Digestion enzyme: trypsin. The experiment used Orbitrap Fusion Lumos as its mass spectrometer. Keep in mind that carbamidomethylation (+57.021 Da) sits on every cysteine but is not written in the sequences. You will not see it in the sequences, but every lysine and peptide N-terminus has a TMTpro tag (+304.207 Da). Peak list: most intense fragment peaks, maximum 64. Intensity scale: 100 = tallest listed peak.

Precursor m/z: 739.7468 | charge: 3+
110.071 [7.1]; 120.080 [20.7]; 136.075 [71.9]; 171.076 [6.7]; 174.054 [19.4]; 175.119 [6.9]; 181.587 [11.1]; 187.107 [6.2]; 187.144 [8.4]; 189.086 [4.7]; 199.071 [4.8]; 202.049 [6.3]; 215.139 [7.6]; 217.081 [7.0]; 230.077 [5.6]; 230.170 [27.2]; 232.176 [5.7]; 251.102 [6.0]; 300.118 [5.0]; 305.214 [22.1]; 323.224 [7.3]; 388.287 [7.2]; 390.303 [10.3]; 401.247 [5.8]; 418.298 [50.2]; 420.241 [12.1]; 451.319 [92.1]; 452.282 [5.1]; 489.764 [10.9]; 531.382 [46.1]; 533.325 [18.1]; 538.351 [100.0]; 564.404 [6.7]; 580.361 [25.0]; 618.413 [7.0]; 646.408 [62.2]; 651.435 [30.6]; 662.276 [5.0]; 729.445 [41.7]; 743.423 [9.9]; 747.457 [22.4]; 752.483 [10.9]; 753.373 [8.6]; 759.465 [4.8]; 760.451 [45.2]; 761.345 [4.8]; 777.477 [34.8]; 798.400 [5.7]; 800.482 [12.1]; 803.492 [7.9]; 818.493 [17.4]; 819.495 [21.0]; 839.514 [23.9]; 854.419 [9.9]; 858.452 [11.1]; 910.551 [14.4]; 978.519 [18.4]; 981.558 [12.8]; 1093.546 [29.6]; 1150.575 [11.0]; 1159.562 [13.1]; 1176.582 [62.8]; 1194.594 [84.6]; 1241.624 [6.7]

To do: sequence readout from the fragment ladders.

Neutral precursor mass: 2216.219 Da, from m/z 739.7468 at charge 3+.

y series, reading in from the C-terminus, initial value water plus a proton (19.018):
y1 451.319: +432.301 = K(+304.21)
y2 538.351: +87.032 = S
y3 651.435: +113.084 = L/I
y4 752.483: +101.048 = T
y5 839.514: +87.031 = S
y6 910.551: +71.037 = A
Gap from the last y ion to MH+: 1306.67 = an unassigned stretch

The b series goes from the N-terminus, and its starting value is a proton (1.007):
b1 418.298: +417.291 = L/I with the terminal +304.21
b2 531.382: +113.084 = L/I
b3 646.408: +115.026 = D
b4 760.451: +114.043 = N
b(n) 978.519: +218.068 = tentatively A + M(+15.99), or M + S, order unknown
b(n) 1093.546: +115.027 = D
b(n) 1194.594: +101.048 = T

Given the precursor mass, the b ion at 1194.594 and the y ion at 910.551 break bonds that are 113.09 apart: L/I

Partial sequence: LLDN(218.068 Da)DTLASTLSK. Mass does not tell L from I, so L stands for either.

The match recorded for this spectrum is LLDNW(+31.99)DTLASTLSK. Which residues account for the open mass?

218.068 Da is W(+31.99), whose residues add up to 218.069.
Its calculated mass is 2216.219 Da, and the precursor gives 2216.219.

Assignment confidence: fairly high, 90%
Identified fragments: ST-18 internal 171.076, TL-28 internal 187.144, ST internal 189.086, DT-18 internal 199.071, TL internal 215.139, DT internal 217.081, DN internal 230.077, cleaved tag 305.214, a1 390.303, b1 418.298, y1 451.319, b2 531.382, y2 538.351, a3 618.413, b3 646.408, y3 651.435, b4-17 743.423, y4 752.483, b4 760.451, y5 839.514, y6 910.551, b5 978.519, b6 1093.546, b7-18 1176.582, b7 1194.594